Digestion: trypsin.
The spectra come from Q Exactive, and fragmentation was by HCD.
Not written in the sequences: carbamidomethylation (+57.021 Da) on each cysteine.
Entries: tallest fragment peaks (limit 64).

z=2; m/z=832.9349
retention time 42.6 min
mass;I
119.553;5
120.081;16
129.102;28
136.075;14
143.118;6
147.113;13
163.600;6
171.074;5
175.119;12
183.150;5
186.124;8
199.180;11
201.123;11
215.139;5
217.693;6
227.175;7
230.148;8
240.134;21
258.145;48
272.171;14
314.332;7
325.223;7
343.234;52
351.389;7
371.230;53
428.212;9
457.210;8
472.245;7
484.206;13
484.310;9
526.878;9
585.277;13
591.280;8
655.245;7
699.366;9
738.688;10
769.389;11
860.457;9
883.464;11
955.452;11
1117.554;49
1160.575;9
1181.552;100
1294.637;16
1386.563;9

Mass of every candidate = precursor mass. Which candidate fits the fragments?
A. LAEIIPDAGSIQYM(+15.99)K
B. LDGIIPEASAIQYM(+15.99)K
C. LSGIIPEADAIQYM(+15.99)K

The answer is C. Compare the matched b and y ions: 3 for A, 4 for B and 12 for C.

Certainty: 99%
Annotation: y1-H2O+ = 129.102, Y immonium = 136.075, y1+ = 147.113, internal II-CO = 199.180, b2+ = 201.123, internal II = 227.175, a3+ = 230.148, b3-H2O+ = 240.134, b3+ = 258.145, a4+ = 343.234, b4+ = 371.230, internal DAIQ = 428.212, y3+ = 457.210, internal PEADA = 484.206, b5+ = 484.310, y4+ = 585.277, y10++ = 591.280, y6+ = 769.389, y8+ = 955.452, y10-CH4SO+ = 1117.554, y10+ = 1181.552, y11+ = 1294.637